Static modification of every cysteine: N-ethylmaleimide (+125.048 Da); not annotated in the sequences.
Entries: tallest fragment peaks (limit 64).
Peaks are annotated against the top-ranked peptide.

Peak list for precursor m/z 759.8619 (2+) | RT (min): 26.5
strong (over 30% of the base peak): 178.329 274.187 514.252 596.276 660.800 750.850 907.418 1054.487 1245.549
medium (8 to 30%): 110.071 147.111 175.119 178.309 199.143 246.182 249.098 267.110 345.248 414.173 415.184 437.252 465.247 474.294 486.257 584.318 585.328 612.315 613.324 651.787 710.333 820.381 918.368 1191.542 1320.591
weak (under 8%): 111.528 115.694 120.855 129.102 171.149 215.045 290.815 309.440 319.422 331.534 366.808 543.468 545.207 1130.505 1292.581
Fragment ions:
mz,ion
175.119,y1
274.187,y2
820.381,y7
907.418,y8
1054.487,y9
1191.542,y10
596.276,y10(2+)
1320.591,y11
660.800,y11(2+)
710.333,y12(2+)
199.143,b2
465.247,b4
612.315,b5
1130.505,b10
1245.549,b11
651.787,y11-H2O(2+)
171.149,a2
437.252,a4
584.318,a5
750.850,precursor-H2O(2+)
249.098,int. EH-H2O
267.110,int. EH
110.071,imm. H
Shortlist:
  VVEHFSSQSEDVR - 99%
Calculated monoisotopic mass: 1517.7110 Da
Error: -1.2 ppm
Explained intensity: 68%
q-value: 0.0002
Measured neutral mass: 1517.709 Da
Stretches of unproven order: S7-E10

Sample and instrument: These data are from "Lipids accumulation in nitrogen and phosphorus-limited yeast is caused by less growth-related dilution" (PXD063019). Organisms in this study: Yarrowia lipolytica and Rhodotorula toruloides. Sample conditions: strain: IFO0880; material: cells; method: label-free data-dependent acquisition, Orbitrap Fusion Lumos. The proteins were cleaved with trypsin. Fragmentation | HCD.